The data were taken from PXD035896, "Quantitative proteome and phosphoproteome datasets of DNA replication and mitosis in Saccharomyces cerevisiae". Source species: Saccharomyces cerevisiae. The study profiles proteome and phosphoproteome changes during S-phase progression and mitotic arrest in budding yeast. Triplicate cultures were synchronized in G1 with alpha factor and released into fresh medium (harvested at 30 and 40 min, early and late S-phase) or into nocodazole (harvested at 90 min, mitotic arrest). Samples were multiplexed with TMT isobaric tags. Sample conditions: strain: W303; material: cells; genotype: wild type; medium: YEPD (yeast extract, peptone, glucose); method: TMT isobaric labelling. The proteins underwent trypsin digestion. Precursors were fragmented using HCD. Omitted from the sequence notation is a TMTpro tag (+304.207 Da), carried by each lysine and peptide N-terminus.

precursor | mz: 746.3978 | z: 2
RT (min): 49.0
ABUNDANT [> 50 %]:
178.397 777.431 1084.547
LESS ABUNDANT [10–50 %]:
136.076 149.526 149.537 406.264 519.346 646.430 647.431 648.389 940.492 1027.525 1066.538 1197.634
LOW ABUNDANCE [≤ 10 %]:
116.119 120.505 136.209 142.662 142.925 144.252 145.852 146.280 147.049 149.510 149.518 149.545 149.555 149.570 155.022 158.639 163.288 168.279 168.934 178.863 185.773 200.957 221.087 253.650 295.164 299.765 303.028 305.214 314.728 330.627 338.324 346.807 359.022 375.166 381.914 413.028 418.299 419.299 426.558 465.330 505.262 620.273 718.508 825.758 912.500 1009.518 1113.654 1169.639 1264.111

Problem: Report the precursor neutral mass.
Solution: Taking the proton mass 1.00728 off the m/z and then multiplying by 2 gives 1490.781 Da.

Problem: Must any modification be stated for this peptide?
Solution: Modifications to report: none.

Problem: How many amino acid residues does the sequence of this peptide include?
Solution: Number of residues: 10.

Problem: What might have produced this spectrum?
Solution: TLEEYSGIIY
Conf.: confident, 99%
Other candidates: nothing close

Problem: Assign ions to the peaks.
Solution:
* 295.164 = y2
* 406.264 = b1
* 519.346 = b2
* 648.389 = b3
* 777.431 = b4
* 940.492 = b5
* 1027.525 = b6
* 1084.547 = b7
* 1197.634 = b8
* 1009.518 = b6-H2O
* 1066.538 = b7-H2O
* 912.500 = a5
* 1169.639 = a8
* 136.076 = imm. Y
* 305.214 = tag ion

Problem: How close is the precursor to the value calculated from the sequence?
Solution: Since the calculated m/z is 746.3987, the error works out to -1.3 ppm.